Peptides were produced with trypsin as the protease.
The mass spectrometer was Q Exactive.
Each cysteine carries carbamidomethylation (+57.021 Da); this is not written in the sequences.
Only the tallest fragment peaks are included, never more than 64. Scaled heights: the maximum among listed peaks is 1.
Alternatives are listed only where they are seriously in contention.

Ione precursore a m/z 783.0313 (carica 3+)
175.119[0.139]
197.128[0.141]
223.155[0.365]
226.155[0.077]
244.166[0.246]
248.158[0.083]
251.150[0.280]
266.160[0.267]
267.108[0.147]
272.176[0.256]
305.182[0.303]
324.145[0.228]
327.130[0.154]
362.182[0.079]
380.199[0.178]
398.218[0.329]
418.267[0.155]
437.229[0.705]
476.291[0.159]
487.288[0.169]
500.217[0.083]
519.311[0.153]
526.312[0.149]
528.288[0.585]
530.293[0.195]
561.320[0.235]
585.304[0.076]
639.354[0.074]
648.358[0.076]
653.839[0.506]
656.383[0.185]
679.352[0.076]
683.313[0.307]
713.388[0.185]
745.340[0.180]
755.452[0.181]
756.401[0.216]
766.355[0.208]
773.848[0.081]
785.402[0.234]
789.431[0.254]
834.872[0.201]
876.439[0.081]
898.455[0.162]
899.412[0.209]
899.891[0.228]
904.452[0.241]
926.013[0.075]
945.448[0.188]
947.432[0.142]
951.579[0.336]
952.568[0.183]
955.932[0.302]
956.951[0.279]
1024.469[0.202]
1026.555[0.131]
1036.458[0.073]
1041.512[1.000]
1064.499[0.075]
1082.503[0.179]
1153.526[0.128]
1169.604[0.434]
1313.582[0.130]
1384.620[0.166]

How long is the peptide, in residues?
19 amino acid residues.

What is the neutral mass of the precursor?
(m/z − 1.00728) × 3 = 2346.072 Da.

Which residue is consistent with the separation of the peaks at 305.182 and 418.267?
The peaks are 113.085 apart, matching leucine or isoleucine (L/I) with residue mass 113.084.

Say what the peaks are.
248.158  y2 +TK
305.182  y3 +G
418.267  y4 +L
519.311  y5 +T
648.358  y6 +E
785.402  y7 +H
945.448  y8 +C
1082.503  y9 +H
1153.526  y10 +A
1313.582  y11 +C
1384.620  y12 +A
766.355  y13 2+ +F
834.872  y14 2+ +H
955.932  y16 2+ +IE
1024.469  y17 2+ +H
683.313  y17 3+
745.340  y18 3+ +W
437.229  b3 +IWH
679.352  b5 +IE
1064.499  y9-H2O
947.432  y16-NH3 2+
272.176  a2

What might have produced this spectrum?
#1 IWHIEHFACAHCHETLGTK: 99%